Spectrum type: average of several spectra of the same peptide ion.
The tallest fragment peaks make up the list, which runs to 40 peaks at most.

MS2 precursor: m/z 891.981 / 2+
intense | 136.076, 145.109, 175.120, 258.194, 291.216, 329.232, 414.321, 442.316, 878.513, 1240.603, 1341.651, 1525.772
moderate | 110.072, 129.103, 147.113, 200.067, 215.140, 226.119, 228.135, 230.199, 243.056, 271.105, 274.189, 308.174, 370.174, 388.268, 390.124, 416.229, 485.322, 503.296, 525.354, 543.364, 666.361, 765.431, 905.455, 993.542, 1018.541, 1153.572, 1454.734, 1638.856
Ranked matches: {"[+144.1021]-IALTSC[+57.0215]DIVYNLTR": 0.99}
Modifications: an iTRAQ 4-plex tag on the N-terminus and carbamidomethylation on C6
Formula: C75[13C]3H131N20[15N]O24S
Calculated monoisotopic mass: 1781.9468 Da
Marked peaks: 175.120 -> y1+; 503.296 -> y4+; 666.361 -> y5+; 765.431 -> y6+; 878.513 -> y7+; 993.542 -> y8+; 1153.572 -> y9+; 1240.603 -> y10+; 1341.651 -> y11+; 1454.734 -> y12+; 1525.772 -> y13+; 258.194 -> b1+; 329.232 -> b2+; 442.316 -> b3+; 543.364 -> b4+; 905.455 -> b7+; 1018.541 -> b8+; 525.354 -> b4-H2O+; 230.199 -> a1+; 414.321 -> a3+; 215.140 -> internal-LT; 228.135 -> internal-NL; 136.076 -> imm(Y); 145.109 -> intact tag

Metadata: The biological source of the sample is Plasmodium falciparum. Fragmentation method: HCD.